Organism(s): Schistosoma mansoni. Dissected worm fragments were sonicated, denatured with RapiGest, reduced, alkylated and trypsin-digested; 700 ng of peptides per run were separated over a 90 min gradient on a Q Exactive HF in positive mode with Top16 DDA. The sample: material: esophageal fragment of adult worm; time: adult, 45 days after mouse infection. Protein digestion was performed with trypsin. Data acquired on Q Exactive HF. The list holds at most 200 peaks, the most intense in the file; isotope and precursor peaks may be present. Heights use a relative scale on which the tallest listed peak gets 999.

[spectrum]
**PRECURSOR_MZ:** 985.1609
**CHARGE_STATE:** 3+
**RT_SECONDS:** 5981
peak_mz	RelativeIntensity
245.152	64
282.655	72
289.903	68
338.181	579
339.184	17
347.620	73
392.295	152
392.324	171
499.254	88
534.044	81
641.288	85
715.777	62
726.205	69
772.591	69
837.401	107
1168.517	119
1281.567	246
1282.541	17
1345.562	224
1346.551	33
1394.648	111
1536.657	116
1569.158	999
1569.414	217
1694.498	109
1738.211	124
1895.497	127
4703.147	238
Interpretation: AALDQSINLLETLLINTNDM[+15.9949]ISTDYR (0.60)
Precursor neutral mass: 2952.461 Da
Interpreted peaks: y2 (338.181) | y11-CH4SO (1281.567) | y11 (1345.562) | y12-CH4SO (1394.648) | b5 (499.254) | y5 (641.288) | y2 isotope (339.184)